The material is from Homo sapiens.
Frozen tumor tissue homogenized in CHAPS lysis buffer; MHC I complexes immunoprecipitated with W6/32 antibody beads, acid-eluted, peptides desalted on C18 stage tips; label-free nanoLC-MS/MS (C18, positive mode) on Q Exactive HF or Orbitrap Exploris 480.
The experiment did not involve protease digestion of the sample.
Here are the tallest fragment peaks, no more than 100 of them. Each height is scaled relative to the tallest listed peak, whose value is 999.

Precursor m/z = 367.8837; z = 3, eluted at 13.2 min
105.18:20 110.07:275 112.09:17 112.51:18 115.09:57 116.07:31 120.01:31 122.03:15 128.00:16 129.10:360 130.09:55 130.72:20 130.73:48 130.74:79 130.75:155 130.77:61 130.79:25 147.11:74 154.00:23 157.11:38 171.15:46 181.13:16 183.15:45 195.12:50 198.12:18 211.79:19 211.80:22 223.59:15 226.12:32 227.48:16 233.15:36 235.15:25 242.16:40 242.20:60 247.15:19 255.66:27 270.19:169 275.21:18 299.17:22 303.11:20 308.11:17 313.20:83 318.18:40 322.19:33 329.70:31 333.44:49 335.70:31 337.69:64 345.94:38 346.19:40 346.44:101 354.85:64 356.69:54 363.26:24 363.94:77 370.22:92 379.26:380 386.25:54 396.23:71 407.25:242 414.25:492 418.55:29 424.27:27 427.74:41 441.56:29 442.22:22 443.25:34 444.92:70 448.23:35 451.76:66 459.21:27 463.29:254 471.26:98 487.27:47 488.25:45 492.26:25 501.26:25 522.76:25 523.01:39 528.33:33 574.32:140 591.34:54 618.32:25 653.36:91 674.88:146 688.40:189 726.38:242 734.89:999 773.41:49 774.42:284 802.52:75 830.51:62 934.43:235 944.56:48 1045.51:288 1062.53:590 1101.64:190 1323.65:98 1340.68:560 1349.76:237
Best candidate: RVGTPQSTKK [confident, 99%]
Mods: none
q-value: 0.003
Protein match: Telomeric repeat-binding factor 1 (TERF1, P54274)
Ions assigned: R-17 immonium (112.09); y(1)-18 (129.10); y(1)-17 (130.09); y(1) (147.11); b(5)-18^2+ (247.15); y(2) (275.21); b(3) (313.20); y(6)-18^2+ (335.70); a(4) (386.25); b(4)-18 (396.23); b(4) (414.25); y(4) (463.29); y(5)-17 (574.32); y(5) (591.34); y(6) (688.40); parent (1101.64)